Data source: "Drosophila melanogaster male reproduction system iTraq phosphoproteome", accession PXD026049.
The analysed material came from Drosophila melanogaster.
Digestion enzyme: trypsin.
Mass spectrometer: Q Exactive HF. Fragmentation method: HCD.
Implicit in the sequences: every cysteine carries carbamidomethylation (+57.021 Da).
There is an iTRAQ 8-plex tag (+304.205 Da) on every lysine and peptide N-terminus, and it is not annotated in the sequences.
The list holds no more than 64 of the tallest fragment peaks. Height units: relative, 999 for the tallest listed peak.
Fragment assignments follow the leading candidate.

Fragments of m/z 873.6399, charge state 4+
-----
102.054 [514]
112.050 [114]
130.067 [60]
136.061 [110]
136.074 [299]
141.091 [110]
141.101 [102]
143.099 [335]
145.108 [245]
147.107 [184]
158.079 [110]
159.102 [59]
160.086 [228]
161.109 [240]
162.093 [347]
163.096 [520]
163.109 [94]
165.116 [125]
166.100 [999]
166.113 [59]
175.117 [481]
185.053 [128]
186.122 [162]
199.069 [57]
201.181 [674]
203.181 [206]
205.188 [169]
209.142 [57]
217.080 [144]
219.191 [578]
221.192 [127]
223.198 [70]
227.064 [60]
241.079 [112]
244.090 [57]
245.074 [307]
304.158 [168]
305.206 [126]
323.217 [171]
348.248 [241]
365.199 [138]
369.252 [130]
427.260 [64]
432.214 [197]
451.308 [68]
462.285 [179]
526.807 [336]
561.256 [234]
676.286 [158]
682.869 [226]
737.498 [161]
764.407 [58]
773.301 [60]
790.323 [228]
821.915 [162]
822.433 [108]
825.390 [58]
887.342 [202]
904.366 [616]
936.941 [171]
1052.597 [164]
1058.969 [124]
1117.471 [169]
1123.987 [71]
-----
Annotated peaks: 175.117 y1 +R, 304.158 y2 +E, 432.214 y3 +Q, 561.256 y4 +E, 676.286 y5 +D, 790.323 y6 +N, 904.366 y7 +N, 1117.471 y9 +NV, 737.498 b1 +K, 369.252 b1(2+), 462.285 b3(2+) +GE, 1052.597 b4 +E, 526.807 b4(2+), 682.869 b7(2+) +PTN, 764.407 b8(2+) +Y, 821.915 b9(2+) +D, 936.941 b11(2+) +DD, 1058.969 b13(2+) +ED, 773.301 y6-NH3, 887.342 y7-NH3, 102.054 immonium E, 136.074 immonium Y
Interpretation: KGEEPTNYDDDEDEENVNNDEQER [confident, 99%]
Calculated monoisotopic mass: 3490.5342 Da | Precursor mass error: -1.0 ppm | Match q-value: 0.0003 | Neutral mass: 3490.530 Da